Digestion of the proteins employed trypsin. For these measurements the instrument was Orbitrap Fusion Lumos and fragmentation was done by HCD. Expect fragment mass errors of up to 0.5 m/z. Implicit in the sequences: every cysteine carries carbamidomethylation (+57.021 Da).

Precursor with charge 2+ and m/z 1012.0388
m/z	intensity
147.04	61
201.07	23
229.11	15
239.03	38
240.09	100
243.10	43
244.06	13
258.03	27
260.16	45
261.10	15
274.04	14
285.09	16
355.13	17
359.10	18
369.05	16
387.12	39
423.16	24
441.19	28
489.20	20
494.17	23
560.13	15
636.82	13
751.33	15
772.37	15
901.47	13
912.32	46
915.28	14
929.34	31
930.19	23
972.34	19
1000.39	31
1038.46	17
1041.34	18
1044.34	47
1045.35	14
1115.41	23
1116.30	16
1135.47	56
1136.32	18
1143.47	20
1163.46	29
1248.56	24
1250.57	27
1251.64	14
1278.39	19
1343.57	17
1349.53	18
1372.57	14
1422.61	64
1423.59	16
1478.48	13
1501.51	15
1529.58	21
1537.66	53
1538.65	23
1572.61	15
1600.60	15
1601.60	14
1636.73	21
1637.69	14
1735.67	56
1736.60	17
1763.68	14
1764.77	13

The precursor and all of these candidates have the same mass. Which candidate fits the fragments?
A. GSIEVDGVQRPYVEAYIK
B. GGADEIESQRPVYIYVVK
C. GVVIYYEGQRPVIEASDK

A fits best. Matched b and y ions stand at 13 for A, 2 for B and 2 for C.

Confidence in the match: 0.99
Interpreted peaks: 147.04: y1, 240.09: b3-18, 243.10: y2-17, 258.03: b3, 260.16: y2, 359.10: a4, 369.05: b4-18, 387.12: b4, 423.16: y3, 494.17: y4, 1041.34: b10, 1248.56: y10-18, 1422.61: y12, 1423.59: y12 M+1, 1529.58: b14, 1537.66: y13, 1538.65: y13 M+1, 1600.60: b15, 1601.60: b15 M+1, 1636.73: y14, 1637.69: y14 M+1, 1763.68: b16, 1764.77: b16 M+1